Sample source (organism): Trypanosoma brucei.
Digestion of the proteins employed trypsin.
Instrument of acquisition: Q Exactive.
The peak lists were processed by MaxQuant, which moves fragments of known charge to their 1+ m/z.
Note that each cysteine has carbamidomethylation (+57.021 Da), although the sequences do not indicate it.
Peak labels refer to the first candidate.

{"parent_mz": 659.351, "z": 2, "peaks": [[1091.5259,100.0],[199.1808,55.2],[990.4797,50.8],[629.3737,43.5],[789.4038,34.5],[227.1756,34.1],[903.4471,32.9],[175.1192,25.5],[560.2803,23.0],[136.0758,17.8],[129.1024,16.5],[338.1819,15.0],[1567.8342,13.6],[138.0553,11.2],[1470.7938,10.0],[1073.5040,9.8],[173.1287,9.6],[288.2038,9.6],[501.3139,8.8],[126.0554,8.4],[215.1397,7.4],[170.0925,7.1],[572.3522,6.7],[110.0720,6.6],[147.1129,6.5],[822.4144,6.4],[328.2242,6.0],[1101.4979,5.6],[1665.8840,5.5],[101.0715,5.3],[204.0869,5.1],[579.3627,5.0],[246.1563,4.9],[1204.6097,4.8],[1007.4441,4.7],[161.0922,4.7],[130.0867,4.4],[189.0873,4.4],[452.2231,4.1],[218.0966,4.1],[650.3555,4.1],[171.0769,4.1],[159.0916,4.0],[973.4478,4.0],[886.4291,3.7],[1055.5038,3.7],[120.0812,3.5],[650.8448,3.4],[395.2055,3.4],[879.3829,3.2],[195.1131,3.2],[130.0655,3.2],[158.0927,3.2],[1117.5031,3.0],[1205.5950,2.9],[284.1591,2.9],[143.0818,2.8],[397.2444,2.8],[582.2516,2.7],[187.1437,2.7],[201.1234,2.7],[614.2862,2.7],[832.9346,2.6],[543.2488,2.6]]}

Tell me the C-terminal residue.
Arginine, written R.

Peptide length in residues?
Residues: 12.

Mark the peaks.
y1	175.1192
y2	288.2038
y4	501.3139
y5	572.3522
y6	629.3737
y7	789.4038
y7++	395.2055
y8	903.4471
y8++	452.2231
y9	990.4797
y10	1091.5259
y11	1204.6097
b2	227.1756
b3	328.2242
y1-NH3	158.0927
y8-NH3	886.4291
y9-NH3	973.4478
b4-H2O	397.2444
a2	199.1808
internal TS-CO	161.0922
internal TS-H2O	171.0769
internal LT-CO	187.1437
internal TS	189.0873
internal LT	215.1397

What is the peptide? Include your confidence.
ILTSNCGANVIR
How sure: very high, 99%
Runners-up: -

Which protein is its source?
T-complex protein 1 subunit gamma (Tb08.28L1.90, Q57YZ8), residues 451 to 462.